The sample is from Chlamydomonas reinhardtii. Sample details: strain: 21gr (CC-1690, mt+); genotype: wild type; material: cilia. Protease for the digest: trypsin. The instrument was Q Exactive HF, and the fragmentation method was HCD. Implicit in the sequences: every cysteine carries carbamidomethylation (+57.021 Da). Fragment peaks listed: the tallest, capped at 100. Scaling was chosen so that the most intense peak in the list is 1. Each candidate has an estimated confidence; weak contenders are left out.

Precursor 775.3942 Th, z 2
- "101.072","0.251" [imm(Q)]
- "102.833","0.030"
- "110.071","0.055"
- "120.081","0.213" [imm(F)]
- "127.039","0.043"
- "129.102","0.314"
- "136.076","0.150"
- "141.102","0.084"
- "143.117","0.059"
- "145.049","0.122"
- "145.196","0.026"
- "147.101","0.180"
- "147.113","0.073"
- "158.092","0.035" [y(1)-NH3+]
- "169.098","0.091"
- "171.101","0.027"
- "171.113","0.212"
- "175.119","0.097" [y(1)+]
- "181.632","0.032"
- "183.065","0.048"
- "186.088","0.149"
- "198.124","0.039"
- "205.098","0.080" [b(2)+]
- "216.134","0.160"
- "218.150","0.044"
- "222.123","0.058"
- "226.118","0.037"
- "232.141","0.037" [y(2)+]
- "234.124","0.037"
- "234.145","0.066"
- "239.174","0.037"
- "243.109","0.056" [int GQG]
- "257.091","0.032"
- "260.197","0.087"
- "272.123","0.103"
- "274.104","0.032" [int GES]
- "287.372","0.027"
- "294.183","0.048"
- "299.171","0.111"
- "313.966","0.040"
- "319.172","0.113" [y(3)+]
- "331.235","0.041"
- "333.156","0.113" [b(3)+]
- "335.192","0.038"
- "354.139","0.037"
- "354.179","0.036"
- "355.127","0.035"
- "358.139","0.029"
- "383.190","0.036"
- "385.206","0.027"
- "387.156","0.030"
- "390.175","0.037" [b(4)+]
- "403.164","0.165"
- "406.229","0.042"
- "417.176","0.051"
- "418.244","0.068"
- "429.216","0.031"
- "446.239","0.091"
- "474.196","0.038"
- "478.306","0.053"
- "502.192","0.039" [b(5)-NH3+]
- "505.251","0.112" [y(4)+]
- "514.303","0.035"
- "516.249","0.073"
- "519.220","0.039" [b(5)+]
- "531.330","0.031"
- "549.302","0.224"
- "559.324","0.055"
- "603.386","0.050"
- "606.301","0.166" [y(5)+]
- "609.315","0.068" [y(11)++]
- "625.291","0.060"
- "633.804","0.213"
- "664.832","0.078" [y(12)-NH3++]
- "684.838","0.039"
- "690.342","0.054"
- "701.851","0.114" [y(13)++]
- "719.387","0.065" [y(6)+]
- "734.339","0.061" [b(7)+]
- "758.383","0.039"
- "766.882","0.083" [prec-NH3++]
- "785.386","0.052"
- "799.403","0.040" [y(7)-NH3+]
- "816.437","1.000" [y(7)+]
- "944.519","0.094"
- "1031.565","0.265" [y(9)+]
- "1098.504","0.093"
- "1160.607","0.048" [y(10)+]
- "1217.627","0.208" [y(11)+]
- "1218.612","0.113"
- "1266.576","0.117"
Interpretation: FGQGESKPITWSGR, 0.99
Mods: none
Theoretical neutral mass: 1548.7685 Da
Precursor mass error: +3.5 ppm
Explained intensity: 42%
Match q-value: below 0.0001
Protein match: Uncharacterized protein (CHLRE_09g390949v5, A8J199)
Residues the ladder does not order: S6-K7